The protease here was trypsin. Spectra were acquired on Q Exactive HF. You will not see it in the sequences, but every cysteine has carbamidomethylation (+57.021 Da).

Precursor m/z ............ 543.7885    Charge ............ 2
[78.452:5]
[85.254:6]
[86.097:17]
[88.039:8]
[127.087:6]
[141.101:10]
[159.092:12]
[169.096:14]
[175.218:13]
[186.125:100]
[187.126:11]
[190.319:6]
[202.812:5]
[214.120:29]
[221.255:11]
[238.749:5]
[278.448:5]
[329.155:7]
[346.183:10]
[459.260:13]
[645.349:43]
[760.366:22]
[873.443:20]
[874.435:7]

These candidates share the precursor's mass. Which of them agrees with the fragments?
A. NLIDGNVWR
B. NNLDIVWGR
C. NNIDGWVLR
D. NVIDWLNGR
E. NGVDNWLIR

It's D: NVIDWLNGR.

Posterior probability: 0.99
Fragment assignments: 86.10 imm L/I; 88.04 imm D; 159.09 imm W; 186.13 a2; 214.12 b2; 329.16 y3-17; 346.18 y3; 459.26 y4; 645.35 y5; 760.37 y6; 873.44 y7